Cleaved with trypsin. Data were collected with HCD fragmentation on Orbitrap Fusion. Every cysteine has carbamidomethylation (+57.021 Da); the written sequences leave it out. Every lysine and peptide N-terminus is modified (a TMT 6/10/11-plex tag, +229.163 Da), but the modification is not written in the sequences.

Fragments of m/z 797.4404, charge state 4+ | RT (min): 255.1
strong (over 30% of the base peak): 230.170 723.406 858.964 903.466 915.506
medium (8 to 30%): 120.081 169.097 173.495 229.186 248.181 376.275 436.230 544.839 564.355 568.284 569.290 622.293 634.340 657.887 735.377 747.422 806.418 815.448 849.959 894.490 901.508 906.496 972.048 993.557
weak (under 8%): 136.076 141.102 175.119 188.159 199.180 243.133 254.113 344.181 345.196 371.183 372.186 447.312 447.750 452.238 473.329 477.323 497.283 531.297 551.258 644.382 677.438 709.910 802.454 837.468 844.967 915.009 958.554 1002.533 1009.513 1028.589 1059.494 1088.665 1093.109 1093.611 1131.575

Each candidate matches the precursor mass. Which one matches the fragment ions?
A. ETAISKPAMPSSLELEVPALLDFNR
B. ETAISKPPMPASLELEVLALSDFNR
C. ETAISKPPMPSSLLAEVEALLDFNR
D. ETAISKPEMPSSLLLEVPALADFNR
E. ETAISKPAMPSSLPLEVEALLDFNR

Answer: D
Number of matched b and y ions: 7 for A, 7 for B, 7 for C, 22 for D and 7 for E.

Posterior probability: 99%
Assigned peaks:
ion	m/z
imm F	120.081
internal PA-CO	141.102
internal PA	169.097
y(1)+	175.119
cleaved tag	230.170
internal LE	243.133
y(3)+	436.230
y(8)++	452.238
b(3)+	531.297
b(6)++	544.839
y(4)+	551.258
y(5)+	622.293
b(4)+	644.382
b(8)++	657.887
b(9)++	723.406
y(6)+	735.377
y(7)+	806.418
b(11)++	815.448
b(12)-H2O++	849.959
b(12)++	858.964
y(8)+	903.466
b(13)-H2O++	906.496
b(13)++	915.506
b(14)++	972.048
y(9)+	1002.533
b(15)++	1028.589
b(6)+	1088.665
b(16)++	1093.109
b(16)++ iso1	1093.611
y(10)+	1131.575